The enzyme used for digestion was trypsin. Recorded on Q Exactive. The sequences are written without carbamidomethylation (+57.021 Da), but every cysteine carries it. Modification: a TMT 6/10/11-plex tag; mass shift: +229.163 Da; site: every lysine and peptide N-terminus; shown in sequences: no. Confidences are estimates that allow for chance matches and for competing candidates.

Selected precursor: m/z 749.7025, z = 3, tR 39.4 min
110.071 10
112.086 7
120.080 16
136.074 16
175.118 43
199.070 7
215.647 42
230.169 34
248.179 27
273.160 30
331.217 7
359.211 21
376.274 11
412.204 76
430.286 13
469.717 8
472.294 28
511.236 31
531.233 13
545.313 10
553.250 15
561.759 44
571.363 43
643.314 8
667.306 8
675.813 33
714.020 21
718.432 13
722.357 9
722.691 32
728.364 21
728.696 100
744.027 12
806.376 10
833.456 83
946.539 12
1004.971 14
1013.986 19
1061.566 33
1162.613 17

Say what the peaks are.
| m/z | ion |
|---|---|
| 175.118 | y1 |
| 331.217 | y2 |
| 430.286 | y3 |
| 215.647 | y3++ |
| 545.313 | y4 |
| 273.160 | y4++ |
| 412.204 | y6++ |
| 469.717 | y7++ |
| 359.211 | b1 |
| 472.294 | b2 |
| 571.363 | b3 |
| 718.432 | b4 |
| 833.456 | b5 |
| 946.539 | b6 |
| 1061.566 | b7 |
| 643.314 | y5-NH3 |
| 806.376 | y6-NH3 |
| 511.236 | y8-H2O++ |
| 728.364 | precursor-CH4SO+++ |
| 112.086 | R-NH3 immonium |
| 120.080 | F immonium |
| 136.074 | Y immonium |
| 230.169 | intact tag |

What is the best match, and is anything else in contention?
ELVFDIDM[+15.9949]TDYDDVRR (99%)

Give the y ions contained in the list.
y1, y2, y3, y4, y6 and y7.

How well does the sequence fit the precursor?
Theoretical m/z 749.6982; mass error +5.7 ppm.

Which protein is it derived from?
DNA primase small subunit (PRIM1, P49642), residues 105 to 120.

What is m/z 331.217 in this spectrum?
The ion y2 gives the peak at m/z 331.217; it corresponds to the last 2 residues (RR), charge 1+.